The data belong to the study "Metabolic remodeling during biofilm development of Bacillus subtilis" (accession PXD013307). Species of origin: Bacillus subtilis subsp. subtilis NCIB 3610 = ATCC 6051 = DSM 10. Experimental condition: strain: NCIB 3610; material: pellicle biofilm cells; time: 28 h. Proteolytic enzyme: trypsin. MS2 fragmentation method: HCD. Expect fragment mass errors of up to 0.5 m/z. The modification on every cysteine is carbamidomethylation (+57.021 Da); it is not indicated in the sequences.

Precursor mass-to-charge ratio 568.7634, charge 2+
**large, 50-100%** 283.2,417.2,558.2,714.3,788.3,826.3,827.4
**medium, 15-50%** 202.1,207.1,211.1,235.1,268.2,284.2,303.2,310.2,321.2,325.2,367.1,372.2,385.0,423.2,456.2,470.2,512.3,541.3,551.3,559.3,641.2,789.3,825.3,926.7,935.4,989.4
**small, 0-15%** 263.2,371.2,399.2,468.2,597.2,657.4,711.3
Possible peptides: {"GGSFFSHPGLM": "almost certain"}
Mods: none | Calculated mass: 1135.5121 Da | Error: +0.2 ppm | Explained intensity: 25% | Bonds covered: 5 of 10 | Protein match: Uncharacterized protein YfmG (yfmG, O34722) | Specificity: one end was not made by the enzyme | Residues the ladder does not order: G1-S3, S6-H7, P8-G9, L10-M11
Labelled peaks: 202.1 is b3+, 263.2 is y2+, 321.2 is y6++ or a4+, 399.2 is y4-H2O+, 417.2 is y4+, 468.2 is y8++ or a5+, 641.2 is y6+, 788.3 is y7+, 789.3 is y7+ isotope, 935.4 is y8+